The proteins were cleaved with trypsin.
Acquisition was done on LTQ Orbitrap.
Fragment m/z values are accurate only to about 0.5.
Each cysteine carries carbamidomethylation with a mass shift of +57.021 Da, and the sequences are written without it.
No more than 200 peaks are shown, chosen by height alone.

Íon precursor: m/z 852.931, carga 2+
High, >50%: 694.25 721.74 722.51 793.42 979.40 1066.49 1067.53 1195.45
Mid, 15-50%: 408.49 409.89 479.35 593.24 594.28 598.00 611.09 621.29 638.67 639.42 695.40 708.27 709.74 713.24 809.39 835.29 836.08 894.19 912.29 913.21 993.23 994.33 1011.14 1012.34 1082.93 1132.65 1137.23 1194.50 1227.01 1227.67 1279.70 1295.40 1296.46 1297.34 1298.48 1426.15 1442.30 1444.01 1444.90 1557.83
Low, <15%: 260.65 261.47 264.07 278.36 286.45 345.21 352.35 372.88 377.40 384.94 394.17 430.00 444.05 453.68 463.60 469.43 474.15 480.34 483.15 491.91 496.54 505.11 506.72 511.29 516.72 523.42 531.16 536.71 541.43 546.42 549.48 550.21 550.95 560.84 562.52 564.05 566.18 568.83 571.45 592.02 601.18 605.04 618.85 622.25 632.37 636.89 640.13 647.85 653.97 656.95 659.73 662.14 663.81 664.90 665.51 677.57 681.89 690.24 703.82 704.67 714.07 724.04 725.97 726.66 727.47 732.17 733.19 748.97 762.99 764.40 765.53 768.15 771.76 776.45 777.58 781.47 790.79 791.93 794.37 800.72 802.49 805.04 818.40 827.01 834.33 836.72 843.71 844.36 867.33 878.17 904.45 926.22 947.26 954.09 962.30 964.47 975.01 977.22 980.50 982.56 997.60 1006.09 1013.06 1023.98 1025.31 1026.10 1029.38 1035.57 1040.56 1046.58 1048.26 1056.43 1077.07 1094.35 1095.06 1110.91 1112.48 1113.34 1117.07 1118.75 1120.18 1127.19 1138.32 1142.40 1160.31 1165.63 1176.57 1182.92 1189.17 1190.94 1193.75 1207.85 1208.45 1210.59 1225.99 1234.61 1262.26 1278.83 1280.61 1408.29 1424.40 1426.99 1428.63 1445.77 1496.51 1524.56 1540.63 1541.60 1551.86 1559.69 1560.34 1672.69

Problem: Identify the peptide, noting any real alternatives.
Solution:
#1 YVFTGASWVTNAFNK	99%

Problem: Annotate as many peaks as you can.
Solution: 479.35 [y4], 593.24 [y5 +N], 694.25 [y6 +T], 793.42 [y7 +V], 979.40 [y8 +W], 1066.49 [y9 +S], 1137.23 [y10 +A], 1194.50 [y11 +G], 598.00 [y11^2+], 1295.40 [y12 +T], 721.74 [y13^2+ +F], 409.89 [b3 +YVF], 511.29 [b4 +T], 912.29 [b8], 1112.48 [b10 +VT], 1176.57 [y11-H2O], 1524.56 [y14-NH3], 550.21 [b5-H2O], 621.29 [b6-H2O], 708.27 [b7-H2O], 894.19 [b8-H2O], 1094.35 [b10-H2O], 1208.45 [b11-H2O], 1540.63 [b14-H2O], 483.15 [a4], 611.09 [a6], 1541.60 [y14 or b14-NH3], 843.71 [prec-H2O^2+], 480.34 [y4 M+1], 622.25 [b6-H2O M+1], 695.40 [y6 M+1], 794.37 [y7 M+1], 913.21 [b8 M+1], 980.50 [y8 M+1], 1067.53 [y9 M+1], 1138.32 [y10 M+1]

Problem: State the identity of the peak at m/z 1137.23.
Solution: m/z 1137.23 is y10: the last 10 residues (ASWVTNAFNK), charge 1+.

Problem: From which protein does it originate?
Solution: RRM domain-containing protein (OsJ_19872, A3B7P7), residues 221 to 235 (other genes whose proteins hold it: 1).

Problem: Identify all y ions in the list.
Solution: y4, y5, y6, y7, y8, y9, y10, y11, y12 and y13.